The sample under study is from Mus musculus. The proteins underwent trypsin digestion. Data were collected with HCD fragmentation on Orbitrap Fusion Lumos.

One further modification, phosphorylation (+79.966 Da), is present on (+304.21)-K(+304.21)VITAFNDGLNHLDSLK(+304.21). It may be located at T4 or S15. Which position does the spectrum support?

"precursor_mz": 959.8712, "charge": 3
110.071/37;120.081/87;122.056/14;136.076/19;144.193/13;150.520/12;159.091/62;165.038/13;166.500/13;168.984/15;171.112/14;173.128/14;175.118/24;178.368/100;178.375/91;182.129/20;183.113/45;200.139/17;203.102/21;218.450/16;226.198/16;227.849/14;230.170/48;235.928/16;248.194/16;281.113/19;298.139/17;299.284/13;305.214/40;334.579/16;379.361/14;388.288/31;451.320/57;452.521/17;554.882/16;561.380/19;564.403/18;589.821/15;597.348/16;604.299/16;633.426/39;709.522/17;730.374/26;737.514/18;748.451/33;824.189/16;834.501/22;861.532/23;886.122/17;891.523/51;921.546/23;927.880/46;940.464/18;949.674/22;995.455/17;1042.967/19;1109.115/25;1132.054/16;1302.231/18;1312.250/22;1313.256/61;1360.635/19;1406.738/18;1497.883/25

Evidence: b10^2 at 834.501, b11^2 at 891.523 and b8 at 1497.883. Fits S15. Does not fit T4. Site: S15. Peptide: (+304.21)-K(+304.21)VITAFNDGLNHLDS(+79.97)LK(+304.21).

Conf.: 99%
Peak annotations: 110.07: immonium H | 120.08: immonium F | 305.21: whole tag | 451.32: y1 | 561.38: b5^2 | 564.40: y2 | 633.43: y3-H3PO4 | 709.52: a1 | 737.51: b1 | 748.45: y4-H3PO4 | 834.50: b10^2 | 861.53: y5-H3PO4 | 891.52: b11^2 | 949.67: b3 | 1497.88: b8